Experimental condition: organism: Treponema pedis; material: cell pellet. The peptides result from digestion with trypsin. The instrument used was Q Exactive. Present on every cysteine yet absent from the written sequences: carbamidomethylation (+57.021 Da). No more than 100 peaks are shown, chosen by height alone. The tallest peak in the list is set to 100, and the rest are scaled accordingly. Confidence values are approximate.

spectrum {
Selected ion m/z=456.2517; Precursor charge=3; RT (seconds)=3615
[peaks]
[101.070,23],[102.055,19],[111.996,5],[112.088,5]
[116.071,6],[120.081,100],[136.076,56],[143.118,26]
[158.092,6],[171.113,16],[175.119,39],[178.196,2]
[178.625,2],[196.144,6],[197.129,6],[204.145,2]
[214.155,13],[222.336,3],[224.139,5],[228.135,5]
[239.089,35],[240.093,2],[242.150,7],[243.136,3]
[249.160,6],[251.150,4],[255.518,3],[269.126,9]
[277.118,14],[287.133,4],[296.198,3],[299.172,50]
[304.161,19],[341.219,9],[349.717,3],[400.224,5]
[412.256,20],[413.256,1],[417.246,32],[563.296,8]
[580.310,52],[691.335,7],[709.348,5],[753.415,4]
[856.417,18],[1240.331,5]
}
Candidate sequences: {"AVQLVFEYLER": "firm"}
Mods: none | Calculated mass: 1365.7293 Da | Error: +2.9 ppm | Intensity explained: 82% | Bonds covered: 9 of 10 | Source protein: Iron-containing alcohol dehydrogenase (TPE_0336, S5ZJU8) | Neutral mass: 1365.733 Da
Assignments: 101.070: imm(Q), 102.055: imm(E), 112.088: imm(R-17), 120.081: imm(F), 136.076: imm(Y), 143.118: a2, 158.092: y1-17, 171.113: b2, 175.119: y1, 214.155: int(QL-28), 228.135: int(VQ), 242.150: int(QL), 243.136: int(LE), 277.118: int(FE), 287.133: y2-17, 299.172: b3, 304.161: y2, 341.219: int(VQL), 400.224: y3-17, 412.256: b4, 413.256: b4 13C, 417.246: y3, 580.310: y4, 691.335: y5-18, 709.348: y5, 856.417: y6